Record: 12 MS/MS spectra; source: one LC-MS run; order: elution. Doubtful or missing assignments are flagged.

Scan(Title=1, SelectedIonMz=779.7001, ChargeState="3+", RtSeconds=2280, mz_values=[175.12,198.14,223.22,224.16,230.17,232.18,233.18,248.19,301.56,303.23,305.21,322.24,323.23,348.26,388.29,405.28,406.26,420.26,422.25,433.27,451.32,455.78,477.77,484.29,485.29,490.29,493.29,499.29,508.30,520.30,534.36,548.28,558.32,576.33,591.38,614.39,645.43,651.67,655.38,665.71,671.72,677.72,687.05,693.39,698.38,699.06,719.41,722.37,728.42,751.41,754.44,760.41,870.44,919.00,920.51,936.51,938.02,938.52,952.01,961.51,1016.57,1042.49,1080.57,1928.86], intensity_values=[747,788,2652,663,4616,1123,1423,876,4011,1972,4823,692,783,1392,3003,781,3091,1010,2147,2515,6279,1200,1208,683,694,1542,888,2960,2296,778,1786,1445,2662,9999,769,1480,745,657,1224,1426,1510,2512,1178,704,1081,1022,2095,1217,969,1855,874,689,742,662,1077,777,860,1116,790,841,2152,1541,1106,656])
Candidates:
1) (tmtpro)-QSYGEGDQDDRS(ph)YK(tmtpro) as its M+1 isotope	0.65
2) (tmtpro)-QSY(ph)GEGDQDDRSYK(tmtpro) as its M+1 isotope	0.10
Positional isomers that this scan does not fully resolve.
Peak labels (top candidate):
* 305.21 = intact tag
* 405.28 = a1
* 420.26 = y4-H3PO4++
* 433.27 = b1
* 451.32 = y1
* 477.77 = y5-H3PO4++
* 520.30 = b2
* 614.39 = y2
* 655.38 = a3
* 722.37 = b4-H2O

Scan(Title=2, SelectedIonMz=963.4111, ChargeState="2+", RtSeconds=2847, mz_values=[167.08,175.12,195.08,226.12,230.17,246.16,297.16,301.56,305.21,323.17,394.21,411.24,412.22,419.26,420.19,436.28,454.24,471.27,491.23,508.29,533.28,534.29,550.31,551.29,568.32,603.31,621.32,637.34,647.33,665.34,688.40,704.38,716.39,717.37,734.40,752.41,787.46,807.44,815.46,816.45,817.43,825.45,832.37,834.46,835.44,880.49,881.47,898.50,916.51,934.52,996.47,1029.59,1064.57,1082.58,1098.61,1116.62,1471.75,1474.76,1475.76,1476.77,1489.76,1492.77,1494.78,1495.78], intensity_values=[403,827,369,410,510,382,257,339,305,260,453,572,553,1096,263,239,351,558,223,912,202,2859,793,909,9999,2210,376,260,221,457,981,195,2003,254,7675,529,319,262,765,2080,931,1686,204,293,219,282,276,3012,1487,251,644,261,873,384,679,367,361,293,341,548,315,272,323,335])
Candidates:
1) (tmtpro)-NDS(ph)IVT(ph)PS(ph)PPQAR	0.90
Calculated monoisotopic mass: 1924.8059 Da | Explained intensity: 57% | From protein: Mitochondrial fission factor (Mff, Q6PCP5) | Residues: 144-156 | Protein's organism: Mus musculus | Order taken from the database: S3-T6, P7-S8, P10-Q11
Peak labels:
* 175.12 = y1
* 226.12 = int PQ
* 246.16 = y2
* 297.16 = int PQA
* 305.21 = intact tag
* 323.17 = int PPQ
* 394.21 = int PPQA
* 419.26 = b1
* 454.24 = y4-NH3
* 471.27 = y4
* 491.23 = int IVT(ph)P
* 534.29 = b2
* 551.29 = y5-NH3
* 568.32 = y5
* 603.31 = b3-H3PO4
* 637.34 = y6-H3PO4
* 716.39 = b4-H3PO4
* 734.40 = y7-H3PO4
* 815.46 = b5-H3PO4
* 832.37 = y7
* 996.47 = b6-H3PO4

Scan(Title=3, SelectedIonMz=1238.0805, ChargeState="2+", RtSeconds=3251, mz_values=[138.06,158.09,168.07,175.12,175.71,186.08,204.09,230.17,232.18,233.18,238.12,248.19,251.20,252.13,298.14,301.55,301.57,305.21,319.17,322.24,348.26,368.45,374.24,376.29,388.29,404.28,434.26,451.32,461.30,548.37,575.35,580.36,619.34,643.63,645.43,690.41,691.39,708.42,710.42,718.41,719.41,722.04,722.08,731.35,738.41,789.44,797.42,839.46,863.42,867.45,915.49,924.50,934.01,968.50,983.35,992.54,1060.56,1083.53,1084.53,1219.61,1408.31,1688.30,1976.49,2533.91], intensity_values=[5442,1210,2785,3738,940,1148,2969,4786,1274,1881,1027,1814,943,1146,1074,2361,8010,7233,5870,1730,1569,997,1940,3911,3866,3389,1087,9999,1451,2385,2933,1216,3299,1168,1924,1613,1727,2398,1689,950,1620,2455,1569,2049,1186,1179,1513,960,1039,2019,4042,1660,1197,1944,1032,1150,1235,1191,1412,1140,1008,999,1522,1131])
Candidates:
1) (tmtpro)-VGNYETDT(ph)NSSVDQEK(tmtpro) as its M+1 isotope	0.40
2) (tmtpro)-VGNYETDTNSS(ph)VDQEK(tmtpro) as its M+1 isotope	0.20
3) (tmtpro)-VGNYETDT(ph)N(deam)SSVDQEK(tmtpro)	0.15
4) (tmtpro)-VGNYETDTNS(ph)SVDQEK(tmtpro) as its M+1 isotope	0.15
From protein: EH domain-binding protein 1 (Ehbp1, Q69ZW3) | Residues: 578-593 | Protein's organism: Mus musculus
Peak labels (top candidate):
* 305.21 = intact tag
* 376.29 = a1
* 404.28 = b1
* 451.32 = y1
* 461.30 = b2
* 575.35 = b3
* 580.36 = y2
* 690.41 = y3-H2O
* 691.39 = y3-NH3
* 708.42 = y3
* 710.42 = a4
* 738.41 = b4
* 839.46 = a5
* 867.45 = b5
* 968.50 = b6
* 1083.53 = b7
* 1084.53 = b7 M+1

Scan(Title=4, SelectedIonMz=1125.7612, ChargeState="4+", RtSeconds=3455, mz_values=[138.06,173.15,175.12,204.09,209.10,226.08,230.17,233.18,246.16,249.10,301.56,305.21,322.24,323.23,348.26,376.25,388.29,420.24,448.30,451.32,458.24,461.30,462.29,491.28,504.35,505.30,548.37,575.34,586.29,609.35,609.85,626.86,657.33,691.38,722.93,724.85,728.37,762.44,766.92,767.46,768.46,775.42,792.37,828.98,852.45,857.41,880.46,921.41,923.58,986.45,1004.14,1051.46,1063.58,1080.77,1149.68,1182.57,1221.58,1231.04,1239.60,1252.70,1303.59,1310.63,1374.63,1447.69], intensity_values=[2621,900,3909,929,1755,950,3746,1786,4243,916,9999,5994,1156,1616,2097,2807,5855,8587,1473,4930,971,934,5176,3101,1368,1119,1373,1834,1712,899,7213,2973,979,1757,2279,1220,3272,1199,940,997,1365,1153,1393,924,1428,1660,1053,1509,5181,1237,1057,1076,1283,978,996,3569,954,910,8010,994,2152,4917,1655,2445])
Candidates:
1) (tmtpro)-DAK(tmtpro)PES(ph)PSEGNGVNSSENQNQEHAGPVEEAAGAM(ox)EAR as its M+2 isotope	0.70
2) (tmtpro)-DAK(tmtpro)PESPSEGN(deam)GVNS(ph)SENQNQEHAGPVEEAAGAM(ox)EAR as its M+1 isotope	0.10
Peak labels (top candidate):
* 175.12 = y1
* 246.16 = y2
* 305.21 = intact tag
* 420.24 = b1
* 458.24 = y4-CH4SO
* 462.29 = b3++
* 491.28 = b2
* 575.34 = b5++
* 586.29 = y6-CH4SO
* 609.85 = b6-H3PO4++
* 657.33 = y7-CH4SO
* 728.37 = y8-CH4SO
* 792.37 = y8
* 857.41 = y9-CH4SO
* 880.46 = b12-H3PO4++
* 921.41 = y9
* 923.58 = b3
* 986.45 = y10-CH4SO
* 1149.68 = b5
* 1182.57 = y12-CH4SO
* 1239.60 = y13-CH4SO
* 1303.59 = y13
* 1310.63 = y14-CH4SO
* 1374.63 = y14
* 1447.69 = y15-CH4SO

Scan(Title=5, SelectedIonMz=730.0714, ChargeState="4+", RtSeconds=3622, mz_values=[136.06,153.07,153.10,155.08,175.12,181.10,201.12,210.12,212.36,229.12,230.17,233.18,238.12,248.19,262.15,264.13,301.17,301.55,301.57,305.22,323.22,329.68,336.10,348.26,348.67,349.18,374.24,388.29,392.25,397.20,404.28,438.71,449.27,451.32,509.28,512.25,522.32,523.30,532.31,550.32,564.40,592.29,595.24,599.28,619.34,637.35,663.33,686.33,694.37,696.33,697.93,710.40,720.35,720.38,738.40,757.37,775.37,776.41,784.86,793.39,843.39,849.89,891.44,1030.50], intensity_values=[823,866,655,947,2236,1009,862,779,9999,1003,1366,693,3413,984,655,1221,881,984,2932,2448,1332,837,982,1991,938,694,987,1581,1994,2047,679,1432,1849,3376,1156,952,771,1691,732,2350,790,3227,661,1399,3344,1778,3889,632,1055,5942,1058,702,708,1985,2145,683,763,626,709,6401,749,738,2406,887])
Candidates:
1) (tmtpro)-DGDALDLEES(ph)S(ph)SSEHAERPPGPR as its M+2 isotope	0.10
2) (tmtpro)-DGDALDLEES(ph)SSS(ph)EHAERPPGPR as its M+2 isotope	0.10
3) (tmtpro)-DGDALDLEESSS(ph)S(ph)EHAERPPGPR as its M+2 isotope	0.10
4) (tmtpro)-DGDALDLEES(ph)SS(ph)SEHAERPPGPR as its M+2 isotope	0.10
Positional isomers that this scan does not fully resolve.
Peak labels (top candidate):
* 175.12 = y1
* 262.15 = y5++
* 305.22 = intact tag
* 392.25 = a1
* 449.27 = a2
* 523.30 = y5
* 592.29 = b3
* 663.33 = b4
* 776.41 = b5
* 891.44 = b6

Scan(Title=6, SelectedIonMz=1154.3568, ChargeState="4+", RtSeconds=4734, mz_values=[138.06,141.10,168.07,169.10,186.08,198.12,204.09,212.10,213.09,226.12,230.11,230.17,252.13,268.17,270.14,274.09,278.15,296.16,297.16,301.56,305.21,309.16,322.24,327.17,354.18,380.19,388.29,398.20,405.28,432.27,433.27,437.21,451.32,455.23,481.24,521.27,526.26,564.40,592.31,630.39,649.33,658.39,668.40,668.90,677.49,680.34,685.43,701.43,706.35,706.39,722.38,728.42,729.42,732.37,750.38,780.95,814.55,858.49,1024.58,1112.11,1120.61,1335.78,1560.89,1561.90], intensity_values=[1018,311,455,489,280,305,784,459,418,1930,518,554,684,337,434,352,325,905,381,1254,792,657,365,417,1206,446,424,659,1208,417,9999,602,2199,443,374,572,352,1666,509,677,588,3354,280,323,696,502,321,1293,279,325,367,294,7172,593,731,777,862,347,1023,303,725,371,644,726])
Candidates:
1) (tmtpro)-QPQAPPTPQQTPATQTQGLPTQAQAT(ph)PQHQQQHLLK(tmtpro) as its M+2 isotope	0.55
2) (tmtpro)-QPQAPPTPQQTPATQTQGLPT(ph)QAQATPQHQQQHLLK(tmtpro) as its M+2 isotope	0.15
3) (tmtpro)-QPQAPPTPQQT(ph)PATQTQGLPTQAQATPQHQQQHLLK(tmtpro) as its M+2 isotope	0.10
Positional isomers that this scan does not fully resolve.
From protein: AP2-associated protein kinase 1 (Aak1, Q3UHJ0) | Residues: 435-470 | Protein's organism: Mus musculus
Peak labels (top candidate):
* 141.10 = int AP-CO
* 169.10 = int AP
* 198.12 = int PQ-CO
* 212.10 = int QT-H2O
* 226.12 = int PQ
* 230.11 = int QT
* 252.13 = int TPA-H2O
* 268.17 = int GLP
* 270.14 = int TPA
* 278.15 = int PPT-H2O
* 296.16 = int PPT
* 297.16 = int PQA
* 305.21 = intact tag
* 309.16 = int TPQ-H2O
* 327.17 = int TPQ
* 354.18 = int PQQ
* 398.20 = int QTPA
* 405.28 = a1
* 433.27 = b1
* 451.32 = y1
* 455.23 = int TPQQ
* 521.27 = int PPTPQ
* 526.26 = int PTQAQ
* 564.40 = y2
* 592.31 = int PQAPPT
* 630.39 = a3
* 649.33 = int PPTPQQ
* 658.39 = b3
* 668.40 = y8++
* 668.90 = y8++ M+1
* 677.49 = y3
* 701.43 = a4
* 729.42 = b4
* 780.95 = y10++
* 814.55 = y4
* 1024.58 = b7
* 1120.61 = y17-H3PO4++
* 1335.78 = y8
* 1560.89 = y10
* 1561.90 = y10 M+1

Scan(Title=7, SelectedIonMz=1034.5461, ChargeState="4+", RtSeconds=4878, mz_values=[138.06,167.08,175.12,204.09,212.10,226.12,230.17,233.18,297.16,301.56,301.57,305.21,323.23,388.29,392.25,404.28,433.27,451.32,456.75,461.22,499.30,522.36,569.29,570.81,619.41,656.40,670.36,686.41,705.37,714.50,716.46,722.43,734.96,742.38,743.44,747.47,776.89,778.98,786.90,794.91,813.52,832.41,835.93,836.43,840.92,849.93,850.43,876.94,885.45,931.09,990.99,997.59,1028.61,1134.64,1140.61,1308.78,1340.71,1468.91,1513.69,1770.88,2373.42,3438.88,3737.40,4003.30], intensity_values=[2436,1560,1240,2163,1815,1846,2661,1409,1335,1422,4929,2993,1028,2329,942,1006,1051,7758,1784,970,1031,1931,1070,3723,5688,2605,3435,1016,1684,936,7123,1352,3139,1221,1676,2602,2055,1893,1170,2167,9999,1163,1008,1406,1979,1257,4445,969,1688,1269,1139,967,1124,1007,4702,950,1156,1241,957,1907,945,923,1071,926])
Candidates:
1) (tmtpro)-REHANIDAQSGSQAPNPSTTISPGK(tmtpro)S(ph)PPPAK(tmtpro) as its M+2 isotope	0.90
Calculated monoisotopic mass: 4132.1524 Da | Explained intensity: 53% | From protein: NAD-dependent protein deacetylase sirtuin-2 (Sirt2, Q8VDQ8) | Residues: 347-377 | Protein's organism: Mus musculus | Order taken from the database: R1-N5, I6-D7, A8-Q9, S10-G11, S12-Q13, P15-N16, P17-S26
Peak labels:
* 212.10 = int PN
* 297.16 = int QAP
* 305.21 = intact tag
* 451.32 = y1
* 456.75 = b5++
* 522.36 = y2
* 570.81 = b7++
* 619.41 = y3
* 670.36 = b9++
* 716.46 = y4
* 734.96 = y9-H3PO4++
* 742.38 = b11++
* 776.89 = b12-H2O++
* 813.52 = y5
* 840.92 = b13-H2O++
* 849.93 = b13++
* 850.43 = b13++ M+1
* 876.94 = b14-NH3++
* 885.45 = b14++
* 990.99 = b16++
* 1140.61 = b7
* 1468.91 = y9-H3PO4

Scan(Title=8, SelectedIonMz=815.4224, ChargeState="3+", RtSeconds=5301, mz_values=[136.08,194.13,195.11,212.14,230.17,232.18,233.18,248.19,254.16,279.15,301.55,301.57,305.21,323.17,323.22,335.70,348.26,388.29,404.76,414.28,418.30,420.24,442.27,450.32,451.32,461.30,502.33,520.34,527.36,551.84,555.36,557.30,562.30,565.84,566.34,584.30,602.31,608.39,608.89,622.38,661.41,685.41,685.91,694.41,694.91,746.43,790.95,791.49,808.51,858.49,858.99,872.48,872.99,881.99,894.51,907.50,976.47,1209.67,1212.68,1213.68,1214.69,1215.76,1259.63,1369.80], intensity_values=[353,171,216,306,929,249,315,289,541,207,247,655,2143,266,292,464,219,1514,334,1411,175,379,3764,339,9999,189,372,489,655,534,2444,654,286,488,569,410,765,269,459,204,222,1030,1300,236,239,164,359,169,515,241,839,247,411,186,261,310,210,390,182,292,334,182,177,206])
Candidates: unidentified

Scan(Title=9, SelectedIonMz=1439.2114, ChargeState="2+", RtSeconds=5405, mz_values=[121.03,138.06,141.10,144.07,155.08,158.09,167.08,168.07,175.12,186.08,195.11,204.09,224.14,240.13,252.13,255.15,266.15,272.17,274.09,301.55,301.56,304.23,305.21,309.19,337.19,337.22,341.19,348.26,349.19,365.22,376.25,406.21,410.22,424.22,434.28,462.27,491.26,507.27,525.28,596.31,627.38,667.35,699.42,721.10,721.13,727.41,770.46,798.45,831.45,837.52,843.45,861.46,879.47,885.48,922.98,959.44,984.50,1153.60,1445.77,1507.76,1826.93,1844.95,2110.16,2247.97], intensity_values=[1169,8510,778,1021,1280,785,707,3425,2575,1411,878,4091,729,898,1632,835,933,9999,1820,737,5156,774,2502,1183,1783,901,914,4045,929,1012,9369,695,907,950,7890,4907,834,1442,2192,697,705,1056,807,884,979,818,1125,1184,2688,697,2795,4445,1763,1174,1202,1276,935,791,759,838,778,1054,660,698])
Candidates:
1) (tmtpro)-APPGPLPPAAS(ph)PGPPAASPPAAPSS(ph)PR as its M+1 isotope	0.45
2) (tmtpro)-APPGPLPPAASPGPPAAS(ph)PPAAPSS(ph)PR as its M+1 isotope	0.45
Positional isomers that this scan does not fully resolve.
From protein: Potassium/sodium hyperpolarization-activated cyclic nucleotide-gated channel 2 (Hcn2, O88703) | Residues: 733-759 | Protein's organism: Mus musculus
Peak labels (top candidate):
* 158.09 = y1-NH3
* 175.12 = y1
* 240.13 = int PAA
* 252.13 = int PPG
* 255.15 = y2-NH3
* 266.15 = int PPA
* 272.17 = y2
* 305.21 = intact tag
* 337.19 = int PPAA
* 341.19 = y3-H3PO4
* 348.26 = a1
* 349.19 = int PPGP
* 365.22 = int PGPL
* 376.25 = b1
* 424.22 = int PPAAS
* 462.27 = int PPGPL
* 491.26 = int PGPPAA
* 525.28 = y5-H3PO4
* 596.31 = y6-H3PO4
* 627.38 = b4
* 667.35 = y7-H3PO4
* 837.52 = b6
* 861.46 = y9-H3PO4
* 959.44 = y9

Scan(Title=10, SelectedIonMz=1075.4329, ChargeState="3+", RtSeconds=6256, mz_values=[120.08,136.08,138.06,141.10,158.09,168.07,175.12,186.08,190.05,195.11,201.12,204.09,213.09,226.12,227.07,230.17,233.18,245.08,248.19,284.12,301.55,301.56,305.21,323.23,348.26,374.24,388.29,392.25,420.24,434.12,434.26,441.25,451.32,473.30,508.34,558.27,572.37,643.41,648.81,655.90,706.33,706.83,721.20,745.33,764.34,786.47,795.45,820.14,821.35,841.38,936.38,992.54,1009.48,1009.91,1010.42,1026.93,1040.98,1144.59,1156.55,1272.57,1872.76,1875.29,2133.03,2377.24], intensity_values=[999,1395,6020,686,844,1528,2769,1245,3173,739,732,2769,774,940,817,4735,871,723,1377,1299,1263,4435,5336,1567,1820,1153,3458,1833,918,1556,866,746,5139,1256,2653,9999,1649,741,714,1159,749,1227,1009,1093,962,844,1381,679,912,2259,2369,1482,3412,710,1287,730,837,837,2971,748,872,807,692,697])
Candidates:
1) (tmtpro)-SY(ph)S(ph)RFEEEDDDDDFPAPADGYYR as its M+1 isotope	0.65
Peak labels:
* 120.08 = immonium F
* 136.08 = immonium Y
* 158.09 = y1-NH3
* 175.12 = y1
* 284.12 = int PAD
* 305.21 = intact tag
* 392.25 = b1
* 558.27 = y4
* 841.38 = y7
* 1009.48 = y9
* 1156.55 = y10

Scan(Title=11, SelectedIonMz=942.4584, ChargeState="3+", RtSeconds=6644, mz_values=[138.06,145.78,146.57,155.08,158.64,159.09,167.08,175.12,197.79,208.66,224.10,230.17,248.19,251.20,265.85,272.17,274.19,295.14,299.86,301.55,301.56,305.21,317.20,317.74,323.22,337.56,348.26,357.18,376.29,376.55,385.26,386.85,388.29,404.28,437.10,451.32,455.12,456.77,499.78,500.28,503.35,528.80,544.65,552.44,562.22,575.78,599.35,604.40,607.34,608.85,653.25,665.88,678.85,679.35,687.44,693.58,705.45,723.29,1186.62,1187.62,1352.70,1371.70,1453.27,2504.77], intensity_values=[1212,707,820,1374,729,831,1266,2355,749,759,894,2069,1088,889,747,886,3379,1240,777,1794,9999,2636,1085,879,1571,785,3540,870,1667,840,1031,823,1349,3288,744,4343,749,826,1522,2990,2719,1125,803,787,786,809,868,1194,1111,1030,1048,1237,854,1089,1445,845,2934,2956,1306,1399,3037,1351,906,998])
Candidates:
1) (tmtpro)-VVTTHSS(ph)GWDPSPGASFQVPEVR as its M+1 isotope	0.45
2) (tmtpro)-VVTTHS(ph)SGWDPSPGASFQVPEVR as its M+1 isotope	0.40
3) (tmtpro)-VVTTHS(ph)SGWDPSPGASFQ(deam)VPEVR	0.05
4) (tmtpro)-VVTTHSSGWDPS(ph)PGASFQVPEVR as its M+1 isotope	0.05
From protein: MAP6 domain-containing protein 1 (Map6d1, Q14BB9) | Residues: 149-171 | Protein's organism: Mus musculus
Peak labels (top candidate):
* 159.09 = immonium W
* 175.12 = y1
* 274.19 = y2
* 305.21 = intact tag
* 376.29 = a1
* 404.28 = b1
* 499.78 = b7-H3PO4++
* 500.28 = y4
* 503.35 = b2
* 599.35 = y5
* 604.40 = b3
* 678.85 = b10-H3PO4++
* 679.35 = b10-H3PO4++ M+1
* 687.44 = b4-H2O
* 705.45 = b4
* 1186.62 = y11
* 1187.62 = y11 M+1
* 1352.70 = y13-H2O

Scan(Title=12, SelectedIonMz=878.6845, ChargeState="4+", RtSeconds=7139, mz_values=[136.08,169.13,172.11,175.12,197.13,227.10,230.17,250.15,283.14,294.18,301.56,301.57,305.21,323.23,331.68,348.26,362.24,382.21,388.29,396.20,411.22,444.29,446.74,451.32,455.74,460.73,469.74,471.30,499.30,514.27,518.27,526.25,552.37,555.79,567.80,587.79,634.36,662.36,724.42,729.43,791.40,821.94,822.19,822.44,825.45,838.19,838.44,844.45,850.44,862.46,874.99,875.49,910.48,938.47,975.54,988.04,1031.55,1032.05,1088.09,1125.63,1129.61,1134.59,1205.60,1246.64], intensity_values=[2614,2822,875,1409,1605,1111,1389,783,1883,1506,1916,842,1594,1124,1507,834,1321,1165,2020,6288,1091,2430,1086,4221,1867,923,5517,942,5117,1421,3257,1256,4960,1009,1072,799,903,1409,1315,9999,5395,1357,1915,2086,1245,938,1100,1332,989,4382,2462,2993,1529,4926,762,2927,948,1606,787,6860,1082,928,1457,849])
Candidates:
1) (tmtpro)-ELDEAT(ph)ESNEAM(ox)GREVNALK(tmtpro)S(ph)K(tmtpro) as its M+2 isotope	0.25
2) (tmtpro)-ELDEATES(ph)NEAM(ox)GREVNALK(tmtpro)S(ph)K(tmtpro) as its M+2 isotope	0.15
3) (tmtpro)-ELDEAT(ph)ES(ph)NEAM(ox)GREVNALK(tmtpro)SK(tmtpro) as its M+2 isotope	0.10
Positional isomers that this scan does not fully resolve.
Peak labels (top candidate):
* 451.32 = y1
* 634.36 = a3
* 662.36 = b3
* 724.42 = y7++
* 791.40 = b4
* 844.45 = b5-H2O
* 862.46 = b5

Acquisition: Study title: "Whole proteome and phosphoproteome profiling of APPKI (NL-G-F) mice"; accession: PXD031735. Organism: Mus musculus. Conditions of this sample: material: brain. Proteins were digested with trypsin. Acquisition details: instrument Q Exactive HF, fragmentation HCD.